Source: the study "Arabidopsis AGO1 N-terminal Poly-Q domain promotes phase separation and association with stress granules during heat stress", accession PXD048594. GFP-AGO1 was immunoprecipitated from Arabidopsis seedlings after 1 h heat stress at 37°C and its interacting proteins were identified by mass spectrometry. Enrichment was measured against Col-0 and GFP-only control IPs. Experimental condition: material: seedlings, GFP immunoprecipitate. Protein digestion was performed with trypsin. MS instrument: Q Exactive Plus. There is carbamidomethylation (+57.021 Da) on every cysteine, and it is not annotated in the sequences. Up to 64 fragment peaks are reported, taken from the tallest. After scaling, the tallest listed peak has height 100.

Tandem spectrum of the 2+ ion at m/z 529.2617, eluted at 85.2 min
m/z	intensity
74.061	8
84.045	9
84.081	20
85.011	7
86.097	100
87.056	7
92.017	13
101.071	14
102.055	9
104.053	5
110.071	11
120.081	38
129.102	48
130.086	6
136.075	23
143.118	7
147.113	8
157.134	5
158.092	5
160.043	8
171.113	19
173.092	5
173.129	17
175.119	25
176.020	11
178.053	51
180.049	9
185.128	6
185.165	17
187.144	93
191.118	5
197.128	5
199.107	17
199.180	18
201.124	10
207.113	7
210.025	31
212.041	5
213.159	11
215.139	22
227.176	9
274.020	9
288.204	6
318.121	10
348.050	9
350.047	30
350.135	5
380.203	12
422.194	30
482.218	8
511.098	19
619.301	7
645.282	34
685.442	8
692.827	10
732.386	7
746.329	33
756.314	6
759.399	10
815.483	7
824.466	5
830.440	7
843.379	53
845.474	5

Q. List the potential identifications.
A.
* TLPTYFCR | 99%

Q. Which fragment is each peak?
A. a1 at 74.061 | Imm-L/I at 86.097 | Imm-F at 120.081 | Imm-Y at 136.075 | y1-NH3 at 158.092 | internal PT-CO at 171.113 | y1 at 175.119 | a2 at 187.144 | b2-H2O at 197.128 | internal PT at 199.107 | b2 at 215.139 | y2-NH3 at 318.121 | y6^2+ at 422.194 | y3 at 482.218 | y4 at 645.282 | y5 at 746.329 | y6 at 843.379

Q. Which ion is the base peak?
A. The ion Imm-L/I accounts for m/z 86.097: the immonium ion of leucine or isoleucine.